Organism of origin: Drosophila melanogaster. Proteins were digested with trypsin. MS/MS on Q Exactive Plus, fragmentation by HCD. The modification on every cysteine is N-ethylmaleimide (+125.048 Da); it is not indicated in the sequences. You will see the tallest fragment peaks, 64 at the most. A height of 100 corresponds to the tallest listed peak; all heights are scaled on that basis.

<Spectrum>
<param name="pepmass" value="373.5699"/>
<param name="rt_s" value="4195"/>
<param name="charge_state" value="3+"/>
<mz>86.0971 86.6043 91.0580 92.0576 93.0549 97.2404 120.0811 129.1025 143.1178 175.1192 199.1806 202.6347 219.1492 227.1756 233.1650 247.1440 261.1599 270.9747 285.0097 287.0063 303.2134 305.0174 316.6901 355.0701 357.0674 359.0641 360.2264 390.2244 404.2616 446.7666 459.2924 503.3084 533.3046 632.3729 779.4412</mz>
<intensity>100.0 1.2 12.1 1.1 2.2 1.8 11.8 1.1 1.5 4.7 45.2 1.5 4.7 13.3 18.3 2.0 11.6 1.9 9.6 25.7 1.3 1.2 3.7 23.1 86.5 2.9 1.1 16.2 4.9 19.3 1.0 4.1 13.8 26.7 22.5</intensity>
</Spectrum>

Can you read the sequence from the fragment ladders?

The neutral mass is 1117.688 Da for the 3+ precursor at m/z 373.5699.

y series, read from the C-terminus, beginning at water plus a proton (19.018):
y1 175.1192: +156.1014 = R
y2 303.2134: +128.0942 = K
y3 404.2616: +101.0482 = T
y4 533.3046: +129.0430 = E
y5 632.3729: +99.0683 = V
y6 779.4412: +147.0683 = F
What is left from the last y ion to MH+: 339.25 = a gap that this step does not resolve

From these steps alone: (339.25 Da)FVETKR.

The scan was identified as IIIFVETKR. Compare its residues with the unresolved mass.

The gap of 339.25 is III, calculated 339.252.
Peptide mass: 1117.686 Da (calculated).

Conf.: very high
Fragment assignments: y1 at 175.1192 | y2 at 303.2134 | y3 at 404.2616 | y3(2+) at 202.6347 | y4 at 533.3046 | y5 at 632.3729 | y5(2+) at 316.6901 | y6 at 779.4412 | y6(2+) at 390.2244 | y7(2+) at 446.7666 | y8(2+) at 503.3084 | b2 at 227.1756 | a2 at 199.1806 | internal FV-CO at 219.1492 | internal IF-CO at 233.1650 | internal FV at 247.1440 | internal IF at 261.1599 | internal IFV at 360.2264 | imm. L/I at 86.0971 | imm. F at 120.0811